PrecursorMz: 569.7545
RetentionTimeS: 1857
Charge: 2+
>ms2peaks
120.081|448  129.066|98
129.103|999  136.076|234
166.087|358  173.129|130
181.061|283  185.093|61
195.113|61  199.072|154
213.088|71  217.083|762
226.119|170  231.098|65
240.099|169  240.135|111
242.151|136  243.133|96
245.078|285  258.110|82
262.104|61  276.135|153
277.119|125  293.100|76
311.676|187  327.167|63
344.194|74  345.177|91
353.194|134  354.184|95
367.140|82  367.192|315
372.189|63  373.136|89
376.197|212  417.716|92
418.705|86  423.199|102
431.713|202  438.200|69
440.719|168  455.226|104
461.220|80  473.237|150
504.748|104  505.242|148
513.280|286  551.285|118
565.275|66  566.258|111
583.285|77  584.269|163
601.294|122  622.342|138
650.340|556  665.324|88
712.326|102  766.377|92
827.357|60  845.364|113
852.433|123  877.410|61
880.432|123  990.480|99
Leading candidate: DEQTNKEQF
Est. probability: 0.99
Calculated mass: 1137.4938 Da
Precursor mass error: +0.5 ppm
Bonds covered: 6 of 8
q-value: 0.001
Species: Homo sapiens
Residues the ladder does not order: D1-E2, K6-E7
Assigned peaks:
166.087 → y1 +F
551.285 → y4 +KEQ
665.324 → y5 +N
766.377 → y6 +T
245.078 → b2 +DE
373.136 → b3 +Q
845.364 → b7
276.135 → y2-H2O
277.119 → y2-NH3
877.410 → y7-NH3
827.357 → b7-H2O
217.083 → a2
344.194 → int(TNK)
372.189 → int(NKE)
473.237 → int(TNKE)
120.081 → imm(F)

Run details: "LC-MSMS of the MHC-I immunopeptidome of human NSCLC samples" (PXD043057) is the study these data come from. organism=Homo sapiens. Recorded for this sample: material: lung tumor tissue; clinical group: non-small cell lung carcinoma; extract: MHC class I immunoprecipitation (W6/32), eluted peptides. Enzyme: none (no digestion step). The peptides were measured on orbitrap.